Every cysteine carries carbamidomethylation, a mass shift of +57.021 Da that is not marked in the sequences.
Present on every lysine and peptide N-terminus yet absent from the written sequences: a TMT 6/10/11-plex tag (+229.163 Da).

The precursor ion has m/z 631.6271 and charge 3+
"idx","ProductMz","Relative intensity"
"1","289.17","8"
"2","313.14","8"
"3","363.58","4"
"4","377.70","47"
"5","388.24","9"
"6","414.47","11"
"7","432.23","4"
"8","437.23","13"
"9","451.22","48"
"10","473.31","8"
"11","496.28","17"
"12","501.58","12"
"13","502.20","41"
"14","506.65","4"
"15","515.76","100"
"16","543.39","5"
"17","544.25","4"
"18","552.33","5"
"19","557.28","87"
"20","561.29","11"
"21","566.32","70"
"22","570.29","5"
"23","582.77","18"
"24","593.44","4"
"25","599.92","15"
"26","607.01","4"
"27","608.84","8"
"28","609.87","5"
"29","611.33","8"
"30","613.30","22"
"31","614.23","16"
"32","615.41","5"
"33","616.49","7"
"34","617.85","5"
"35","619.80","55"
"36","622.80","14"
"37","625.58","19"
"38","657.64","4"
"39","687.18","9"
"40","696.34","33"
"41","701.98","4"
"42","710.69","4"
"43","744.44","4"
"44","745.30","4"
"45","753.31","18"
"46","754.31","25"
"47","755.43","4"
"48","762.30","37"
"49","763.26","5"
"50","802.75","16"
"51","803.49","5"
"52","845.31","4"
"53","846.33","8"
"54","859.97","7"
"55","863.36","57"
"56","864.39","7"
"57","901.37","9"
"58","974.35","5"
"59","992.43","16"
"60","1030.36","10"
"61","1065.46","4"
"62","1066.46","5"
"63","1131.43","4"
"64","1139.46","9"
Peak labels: 289.17 is y2; 313.14 is b3++; 377.70 is b4++; 388.24 is y3; 432.23 is y7++; 451.22 is b5++; 496.28 is b2; 502.20 is y4; 515.76 is b6++; 557.28 is b7-H2O++; 561.29 is y9-H2O++; 566.32 is b7++; 570.29 is y9++; 613.30 is y5-H2O; 622.80 is b8-H2O++; 687.18 is b9-H2O++; 696.34 is b9++; 753.31 is b10++; 754.31 is b4; 755.43 is b4 isotope; 762.30 is y6; 763.26 is y6 isotope; 802.75 is b11++; 845.31 is y7-H2O; 846.33 is y7-NH3; 859.97 is b12++; 863.36 is y7; 864.39 is y7 isotope; 901.37 is b5; 974.35 is y8-H2O; 992.43 is y8; 1030.36 is b6; 1131.43 is b7; 1139.46 is y9
Candidate: EHEEFETMENVNR [firm, 99%]
PTMs: only the fixed ones
Calculated mass: 1891.8573 Da
Precursor error: +1.1 ppm
Share of listed intensity explained: 74%
Cleavages seen: 10 of 12
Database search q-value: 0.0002
Protein match: Adenylate cyclase type 7 (ADCY7, P51828)
Residues: 834-846
Protein's organism: Homo sapiens
Precursor neutral mass: 1891.859 Da
Stretches of unproven order: E1-H2, M8-E9

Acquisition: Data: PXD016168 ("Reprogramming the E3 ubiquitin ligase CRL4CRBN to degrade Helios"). The analysed material came from Homo sapiens. Experimental condition: run type: fraction series; strain: Jurkat; material: cells; health: T-cell acute lymphoblastic leukemia cell line; time: 4 hours; tmt channels: vehicle (DMSO) x3, ALV1 1 µM, ALV2 1 µM; fraction: 1. The sample was digested using trypsin. Fragmentation was carried out by CID, with Orbitrap Fusion Lumos as the instrument. Low-resolution MS/MS; allow 0.5 m/z on fragment masses.